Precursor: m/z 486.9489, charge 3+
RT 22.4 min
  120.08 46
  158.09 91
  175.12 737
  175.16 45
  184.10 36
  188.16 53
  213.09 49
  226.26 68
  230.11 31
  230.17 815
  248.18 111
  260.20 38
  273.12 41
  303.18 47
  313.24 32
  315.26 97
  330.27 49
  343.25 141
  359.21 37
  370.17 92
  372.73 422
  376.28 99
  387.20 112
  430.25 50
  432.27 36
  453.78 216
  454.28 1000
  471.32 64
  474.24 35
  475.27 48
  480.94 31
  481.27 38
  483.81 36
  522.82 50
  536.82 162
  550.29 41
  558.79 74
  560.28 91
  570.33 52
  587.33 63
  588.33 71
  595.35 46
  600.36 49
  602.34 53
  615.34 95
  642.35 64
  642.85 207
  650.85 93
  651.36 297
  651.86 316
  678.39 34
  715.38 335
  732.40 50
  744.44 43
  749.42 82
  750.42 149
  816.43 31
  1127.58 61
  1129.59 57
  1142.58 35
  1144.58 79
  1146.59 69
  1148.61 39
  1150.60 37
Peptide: (+229.16)-LQEDK(+229.16)PDR
Conf.: 0.99
Formula: C57[13C]8H109N15[15N]2O20
Theoretical neutral mass: 1457.8244 Da
Precursor error: +0.3 ppm
Bonds covered: 6 of 7
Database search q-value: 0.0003
Observed mass: 1457.825 Da
Residues the ladder does not order: P6-D7
Assignments: [(158.09, "y1-17"), (175.12, "y1"), (213.09, "int PD"), (230.17, "tag ion"), (273.12, "y2-17"), (315.26, "a1"), (343.25, "b1"), (370.17, "y3-17"), (372.73, "y4^2"), (387.20, "y3"), (430.25, "y5^2"), (454.28, "b2-17"), (471.32, "b2"), (480.94, "p-18^3"), (481.27, "p-17^3"), (536.82, "b5^2"), (550.29, "y7-17^2"), (558.79, "y7^2"), (600.36, "b3"), (642.85, "b7^2"), (715.38, "b4"), (744.44, "y4")]

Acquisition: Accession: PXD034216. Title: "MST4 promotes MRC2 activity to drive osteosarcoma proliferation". In terms of species, the sample is from Homo sapiens. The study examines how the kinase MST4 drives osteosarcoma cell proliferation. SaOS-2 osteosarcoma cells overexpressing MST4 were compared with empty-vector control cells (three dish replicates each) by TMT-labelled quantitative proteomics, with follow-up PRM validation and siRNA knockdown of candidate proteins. Recorded for this sample: strain: SaOS-2; material: osteosarcoma cells; tmt mix: MST4 overexpression and empty vector control, three replicates each. Digest: trypsin. Peptides were fragmented with HCD and the spectra were recorded on Orbitrap Fusion.